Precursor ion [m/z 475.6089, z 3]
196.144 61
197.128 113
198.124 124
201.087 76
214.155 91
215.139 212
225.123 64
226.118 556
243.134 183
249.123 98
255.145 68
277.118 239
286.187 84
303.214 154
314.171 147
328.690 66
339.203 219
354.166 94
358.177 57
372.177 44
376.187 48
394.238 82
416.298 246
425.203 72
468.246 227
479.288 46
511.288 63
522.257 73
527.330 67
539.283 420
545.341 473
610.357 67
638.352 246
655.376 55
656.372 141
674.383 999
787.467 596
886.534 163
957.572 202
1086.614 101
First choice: PQLEAVIEEIKR, probability 0.99
Modified residues: none
Formula: C63H109N17O20
Calculated mass: 1423.8035 Da
Backbone bonds with an ion: 9 of 11
Organism: Chlorobaculum tepidum
Precursor neutral mass: 1423.805 Da
Order not shown by the fragments: P1-Q2, K11-R12
Assignments: 198.124 [a2]; 201.087 [int. EA]; 215.139 [int. LE-CO]; 225.123 [int. LE-H2O]; 226.118 [b2]; 243.134 [int. LE]; 286.187 [y2-NH3]; 303.214 [y2]; 314.171 [int. LEA]; 328.690 [y5-H2O^2+]; 339.203 [b3]; 354.166 [int. IEE-H2O]; 372.177 [int. IEE]; 394.238 [y6^2+]; 416.298 [y3]; 468.246 [b4]; 479.288 [y8^2+]; 511.288 [a5]; 522.257 [b5-NH3]; 527.330 [y4-H2O]; 539.283 [b5]; 545.341 [y4]; 610.357 [a6]; 638.352 [b6]; 655.376 [y11-H2O^2+]; 656.372 [y5-H2O]; 674.383 [y5]; 787.467 [y6]; 886.534 [y7]; 957.572 [y8]; 1086.614 [y9]

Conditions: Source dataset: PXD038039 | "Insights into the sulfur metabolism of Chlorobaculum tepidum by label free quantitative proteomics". Biological source: Chlorobaculum tepidum TLS. Sample details: material: whole cell lysate; time: 20 hours post incubation. Proteins were subjected to digestion with trypsin. Fragmentation was carried out by HCD.